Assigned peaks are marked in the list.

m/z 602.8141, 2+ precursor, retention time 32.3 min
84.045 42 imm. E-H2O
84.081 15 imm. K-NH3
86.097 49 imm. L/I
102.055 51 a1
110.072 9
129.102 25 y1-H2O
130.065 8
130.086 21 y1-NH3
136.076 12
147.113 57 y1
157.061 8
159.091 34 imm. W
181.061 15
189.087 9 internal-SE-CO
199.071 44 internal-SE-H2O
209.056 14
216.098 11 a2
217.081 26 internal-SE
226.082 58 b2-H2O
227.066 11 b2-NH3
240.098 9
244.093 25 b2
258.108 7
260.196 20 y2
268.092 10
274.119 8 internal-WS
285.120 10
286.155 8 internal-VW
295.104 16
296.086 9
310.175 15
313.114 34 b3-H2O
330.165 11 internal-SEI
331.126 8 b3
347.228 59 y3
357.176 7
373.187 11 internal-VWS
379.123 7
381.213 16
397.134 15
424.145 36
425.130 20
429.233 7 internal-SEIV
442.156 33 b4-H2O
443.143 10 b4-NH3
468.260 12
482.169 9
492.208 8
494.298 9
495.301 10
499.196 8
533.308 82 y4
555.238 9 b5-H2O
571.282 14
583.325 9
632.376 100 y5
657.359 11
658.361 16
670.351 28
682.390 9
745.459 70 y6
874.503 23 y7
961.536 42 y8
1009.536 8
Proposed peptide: ENSEIVWSIK
Conf.: near certain
Not ruled out: none
Modifications: none; Calculated monoisotopic mass: 1203.6136 Da; Precursor error: +0.1 ppm; Backbone bonds with an ion: 8 of 9; From protein: AP-1 complex subunit mu-1 (AP1M1, Q9BXS5); Position in protein: 337-346; Precursor neutral mass: 1203.614 Da

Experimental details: The sample was taken from Homo sapiens. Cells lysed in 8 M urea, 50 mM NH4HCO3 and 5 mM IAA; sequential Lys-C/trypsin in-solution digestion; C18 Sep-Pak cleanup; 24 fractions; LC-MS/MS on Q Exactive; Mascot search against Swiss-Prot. Sample details: run type: fraction series; strain: Hep3B; material: cells; health: hepatocellular carcinoma; method: Q Exactive, data-dependent LC-MS/MS; fraction: fraction 2. The technique used to fragment the peptides was HCD.